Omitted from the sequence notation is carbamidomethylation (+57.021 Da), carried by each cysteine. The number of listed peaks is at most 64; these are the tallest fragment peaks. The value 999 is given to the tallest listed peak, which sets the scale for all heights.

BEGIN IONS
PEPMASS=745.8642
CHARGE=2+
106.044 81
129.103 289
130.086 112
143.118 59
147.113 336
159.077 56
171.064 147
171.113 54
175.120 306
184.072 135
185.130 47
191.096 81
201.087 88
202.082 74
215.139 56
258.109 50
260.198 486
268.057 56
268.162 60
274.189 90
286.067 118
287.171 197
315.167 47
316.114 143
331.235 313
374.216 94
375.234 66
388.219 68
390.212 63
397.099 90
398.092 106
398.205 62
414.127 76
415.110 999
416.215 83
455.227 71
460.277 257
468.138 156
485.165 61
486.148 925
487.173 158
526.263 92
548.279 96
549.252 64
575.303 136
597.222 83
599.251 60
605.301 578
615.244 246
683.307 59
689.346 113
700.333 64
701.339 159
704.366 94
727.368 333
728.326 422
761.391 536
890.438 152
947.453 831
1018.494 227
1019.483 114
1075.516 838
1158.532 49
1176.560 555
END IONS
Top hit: GSGLTGAGEGVGGTGTGR (0.99)
PTMs: none
Formula: C58H99N21O25
Calculated monoisotopic mass: 1489.7121 Da
Mass error: +1.2 ppm
Explained intensity: 41%
Backbone bonds with an ion: 13 of 17
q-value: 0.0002
Organism: Streptomyces rimosus
Measured neutral mass: 1489.714 Da
Peaks accounted for: 175.120 -> y(1), 390.212 -> y(4), 548.279 -> y(6), 605.301 -> y(7), 704.366 -> y(8), 761.391 -> y(9), 890.438 -> y(10), 947.453 -> y(11), 1018.494 -> y(12), 1075.516 -> y(13), 1176.560 -> y(14), 202.082 -> b(3), 315.167 -> b(4), 416.215 -> b(5), 1158.532 -> b(15), 184.072 -> b(3)-H2O, 398.205 -> b(5)-H2O, 455.227 -> b(6)-H2O, 526.263 -> b(7)-H2O, 287.171 -> a(4), 388.219 -> a(5), 258.109 -> internal-AGE

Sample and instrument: The biological material was derived from Streptomyces rimosus subsp. rimosus. The sample: material: cells. The digestion used trypsin. For these measurements the instrument was Q Exactive HF. Peaks come from MaxQuant's processed lists, in which most multiply charged fragments are given as 1+.